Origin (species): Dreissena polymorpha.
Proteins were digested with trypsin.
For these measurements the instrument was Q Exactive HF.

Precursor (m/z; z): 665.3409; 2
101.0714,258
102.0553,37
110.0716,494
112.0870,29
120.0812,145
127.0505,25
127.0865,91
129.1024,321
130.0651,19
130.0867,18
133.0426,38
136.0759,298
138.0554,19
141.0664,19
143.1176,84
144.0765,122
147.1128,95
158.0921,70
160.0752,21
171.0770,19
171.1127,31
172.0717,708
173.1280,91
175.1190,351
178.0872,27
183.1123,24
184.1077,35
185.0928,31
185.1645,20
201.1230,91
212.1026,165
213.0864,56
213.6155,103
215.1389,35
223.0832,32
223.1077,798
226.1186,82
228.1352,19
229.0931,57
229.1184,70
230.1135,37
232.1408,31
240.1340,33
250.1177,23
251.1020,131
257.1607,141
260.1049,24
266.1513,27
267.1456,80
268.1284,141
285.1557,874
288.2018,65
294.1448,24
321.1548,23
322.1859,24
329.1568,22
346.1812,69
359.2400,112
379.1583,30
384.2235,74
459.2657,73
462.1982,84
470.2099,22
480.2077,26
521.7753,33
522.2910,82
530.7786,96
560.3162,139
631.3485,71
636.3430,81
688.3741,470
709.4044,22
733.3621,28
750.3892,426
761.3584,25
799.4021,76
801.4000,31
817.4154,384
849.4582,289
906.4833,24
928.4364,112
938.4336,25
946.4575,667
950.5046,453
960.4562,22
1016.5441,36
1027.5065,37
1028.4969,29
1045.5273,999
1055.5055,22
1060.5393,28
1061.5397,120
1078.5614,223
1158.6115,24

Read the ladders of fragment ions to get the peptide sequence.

The 2+ precursor ion, m/z 665.3409, has neutral mass 1328.667 Da.

Start at 19.018 (water plus a proton) and follow the y series from the C-terminus:
y1 175.1190: +156.1012 = R
y2 232.1408: +57.0218 = G
y3 346.1812: +114.0404 = N
y4 459.2657: +113.0845 = L/I
y5 560.3162: +101.0505 = T
y6 631.3485: +71.0323 = A
y7 688.3741: +57.0256 = G
y8 817.4154: +129.0413 = E
y9 946.4575: +129.0421 = E
y10 1045.5273: +99.0698 = V
y11 1158.6115: +113.0842 = L/I
Step from the last y ion to MH+: 171.06 = tentatively G + N, order unknown

With a proton (1.007) as the starting point, the b ladder from the N-terminus reads:
b2 172.0717: +171.0644 = tentatively G + N, order unknown
b3 285.1557: +113.0840 = L/I
b4 384.2235: +99.0678 = V

These steps get as far as <171.0644>LVEEGATLNGR, leaving the gaps open. L is written for L/I.

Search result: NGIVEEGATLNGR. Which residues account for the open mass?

Gap 171.0644 -> NG (171.064)
Peptide mass: 1328.668 Da (calculated).

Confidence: firm
Annotated peaks: 102.0553 is E immonium; 112.0870 is R-NH3 immonium; 143.1176 is int. GI-CO; 144.0765 is a2; 158.0921 is y1-NH3; 171.1127 is int. GI; 172.0717 is b2; 175.1190 is y1; 201.1230 is int. VE-CO; 212.1026 is int. GAT-H2O; 215.1389 is int. TL; 228.1352 is int. LN; 229.1184 is int. VE; 230.1135 is int. GAT; 232.1408 is y2; 257.1607 is a3; 267.1456 is b3-H2O; 268.1284 is b3-NH3; 285.1557 is b3; 329.1568 is y3-NH3; 346.1812 is y3; 384.2235 is b4; 459.2657 is y4; 560.3162 is y5; 631.3485 is y6; 688.3741 is y7; 799.4021 is y8-H2O; 817.4154 is y8; 946.4575 is y9; 1028.4969 is y10-NH3; 1045.5273 is y10; 1158.6115 is y11
Probable co-eluting peptide: SYQTVNNYAIR [z=2] - 251.1020 is b2; 288.2018 is y2; 359.2400 is y3; 379.1583 is b3; 480.2077 is b4; 636.3430 is y5; 750.3892 is y6; 849.4582 is y7; 950.5046 is y8; 1078.5614 is y9